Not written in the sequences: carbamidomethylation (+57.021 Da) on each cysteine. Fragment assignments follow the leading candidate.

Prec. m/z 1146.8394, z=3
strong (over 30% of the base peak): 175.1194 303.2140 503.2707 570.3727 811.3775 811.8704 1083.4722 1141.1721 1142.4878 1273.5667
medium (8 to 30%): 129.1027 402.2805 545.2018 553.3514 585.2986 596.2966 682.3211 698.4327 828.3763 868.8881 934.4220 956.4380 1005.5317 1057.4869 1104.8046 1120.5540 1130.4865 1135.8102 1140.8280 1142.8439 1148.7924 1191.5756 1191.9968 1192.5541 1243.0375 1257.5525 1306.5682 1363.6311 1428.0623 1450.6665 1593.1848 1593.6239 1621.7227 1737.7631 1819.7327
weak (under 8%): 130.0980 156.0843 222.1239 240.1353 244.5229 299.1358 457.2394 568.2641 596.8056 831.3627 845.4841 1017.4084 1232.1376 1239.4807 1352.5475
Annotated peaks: y1 = 175.1194, b2-NH3 = 240.1353, int PSN = 299.1358, y2 = 303.2140, y3 = 402.2805, b4 = 457.2394, y8²⁺ = 503.2707, int PSNMD = 545.2018, y5-NH3 = 553.3514, b5-NH3 = 568.2641, y5 = 570.3727, b5 = 585.2986, y10²⁺ = 596.2966, y12²⁺ = 682.3211, y6 = 698.4327, y15²⁺ = 811.3775, b7 = 828.3763, y7 = 845.4841, y16²⁺ = 868.8881, y17²⁺ = 934.4220, b8 = 956.4380, y8 = 1005.5317, b9 = 1057.4869, y20²⁺ = 1083.4722, y9 = 1120.5540, precursor-H2O³⁺ = 1140.8280, precursor-NH3³⁺ = 1141.1721, y10 = 1191.5756, b11 = 1273.5667, y12 = 1363.6311, y13 = 1450.6665, y15 = 1621.7227
Suggested sequence: KQEAQNEQTSEPSNMDGNSGDADCFQPAVKR [99%]
Calculated mass: 3437.4848 Da
Mass error: +3.4 ppm
Source protein: General transcription factor IIH subunit 1 (GTF2H1, P32780)
Position in protein: 321-351
Species: Homo sapiens

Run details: Species sampled: Homo sapiens. Sample details: extract: whole proteome; method: triplex SILAC (light/medium/heavy), basic reversed-phase fractionation, Q Exactive; silac mix: light DMSO, medium lenalidomide 1 uM, heavy lenalidomide 10 uM; fraction: 09. Protein cleavage by trypsin. Method used for fragmentation: HCD.